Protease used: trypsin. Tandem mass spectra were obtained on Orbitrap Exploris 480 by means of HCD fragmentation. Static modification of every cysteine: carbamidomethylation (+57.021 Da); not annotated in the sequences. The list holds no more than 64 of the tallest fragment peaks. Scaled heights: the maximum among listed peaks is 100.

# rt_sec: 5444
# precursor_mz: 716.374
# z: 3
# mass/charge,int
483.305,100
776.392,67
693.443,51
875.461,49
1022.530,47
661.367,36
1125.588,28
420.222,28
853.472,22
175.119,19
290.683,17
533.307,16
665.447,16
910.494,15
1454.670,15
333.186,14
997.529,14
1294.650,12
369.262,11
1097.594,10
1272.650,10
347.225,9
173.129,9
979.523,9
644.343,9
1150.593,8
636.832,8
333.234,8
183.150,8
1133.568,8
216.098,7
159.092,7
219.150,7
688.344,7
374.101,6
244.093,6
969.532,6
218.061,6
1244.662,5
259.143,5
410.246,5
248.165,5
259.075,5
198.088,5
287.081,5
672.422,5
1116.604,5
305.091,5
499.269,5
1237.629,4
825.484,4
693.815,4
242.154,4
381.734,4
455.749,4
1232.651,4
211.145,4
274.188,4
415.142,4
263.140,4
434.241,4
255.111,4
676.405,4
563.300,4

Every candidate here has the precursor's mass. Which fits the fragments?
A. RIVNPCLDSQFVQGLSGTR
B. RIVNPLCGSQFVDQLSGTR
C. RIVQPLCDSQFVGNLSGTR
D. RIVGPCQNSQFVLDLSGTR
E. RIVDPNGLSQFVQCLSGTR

B, i.e. RIVNPLCGSQFVDQLSGTR. Matched b and y ions: 10 for A, 27 for B, 6 for C, 5 for D and 5 for E.

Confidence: very high, 99%
Marked peaks: 483.305 b4, 776.392 y7, 693.443 b6, 875.461 y8, 1022.530 y9, 661.367 y6, 1125.588 b10, 420.222 y4, 853.472 b7, 175.119 y1, 290.683 b5^2, 533.307 y5, 665.447 a6, 910.494 b8, 1454.670 y13, 333.186 y3, 997.529 b9, 1294.650 y12, 369.262 b3, 1097.594 a10, 1272.650 b11, 347.225 b6^2, 979.523 b9-H2O, 644.343 y6-NH3, 1150.593 y10, 636.832 b11^2, 183.150 int(PL-CO), 1133.568 y10-NH3, 216.098 int(SQ), 244.093 int(DQ), 969.532 a9, 218.061 int(CG), 1244.662 a11, 259.143 y2-NH3, 198.088 int(SQ-H2O), 287.081 int(CGS-H2O), 305.091 int(CGS), 499.269 b9^2, 1237.629 y11, 825.484 a7, 242.154 b4^2, 455.749 b8^2, 211.145 int(PL), 563.300 b10^2